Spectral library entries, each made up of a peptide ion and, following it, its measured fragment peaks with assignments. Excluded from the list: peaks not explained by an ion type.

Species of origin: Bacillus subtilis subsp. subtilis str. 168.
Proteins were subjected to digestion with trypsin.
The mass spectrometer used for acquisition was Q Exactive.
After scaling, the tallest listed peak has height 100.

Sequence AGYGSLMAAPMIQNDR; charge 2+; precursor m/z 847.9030
136.0769 25 imm Y
175.1205 29 y1
532.2532 6 y4
662.2977 5 b7-H2O
856.3856 9 y7-NH3
873.4285 100 y7
944.4656 54 y8
1015.4970 64 y9
1146.5404 54 y10
1259.6228 16 y11
1346.6613 8 y12
1403.6770 7 y13
Confidence: near certain